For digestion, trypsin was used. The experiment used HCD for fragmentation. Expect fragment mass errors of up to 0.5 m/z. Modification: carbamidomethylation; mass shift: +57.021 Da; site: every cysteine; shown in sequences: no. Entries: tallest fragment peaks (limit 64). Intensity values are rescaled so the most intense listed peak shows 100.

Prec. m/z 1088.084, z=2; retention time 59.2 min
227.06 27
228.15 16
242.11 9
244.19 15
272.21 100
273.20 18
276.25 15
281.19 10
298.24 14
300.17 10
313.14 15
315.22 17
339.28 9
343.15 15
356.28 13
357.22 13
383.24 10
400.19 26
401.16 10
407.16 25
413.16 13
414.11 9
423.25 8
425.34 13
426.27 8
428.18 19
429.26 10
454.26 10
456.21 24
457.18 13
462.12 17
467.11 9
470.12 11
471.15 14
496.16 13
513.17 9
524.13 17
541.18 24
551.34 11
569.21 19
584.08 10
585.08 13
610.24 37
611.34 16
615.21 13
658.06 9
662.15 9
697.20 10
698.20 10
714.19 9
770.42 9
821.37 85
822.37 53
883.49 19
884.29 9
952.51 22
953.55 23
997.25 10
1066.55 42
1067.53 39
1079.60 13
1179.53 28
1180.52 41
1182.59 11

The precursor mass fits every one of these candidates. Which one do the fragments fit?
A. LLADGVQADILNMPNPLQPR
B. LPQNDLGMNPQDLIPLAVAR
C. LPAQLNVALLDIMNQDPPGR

Candidate A: LLADGVQADILNMPNPLQPR.

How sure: 99%
Peak annotations:
* 227.06 = b2
* 272.21 = y2
* 298.24 = b3
* 400.19 = y3
* 401.16 = y3 13C
* 413.16 = b4
* 470.12 = b5
* 496.16 = y4-NH3
* 513.17 = y4
* 541.18 = a6
* 551.34 = b6-H2O
* 569.21 = b6
* 610.24 = y5
* 611.34 = y5 13C
* 697.20 = b7
* 821.37 = y7
* 822.37 = y7 13C
* 883.49 = b9
* 884.29 = b9 13C
* 952.51 = y8
* 1066.55 = y9
* 1179.53 = y10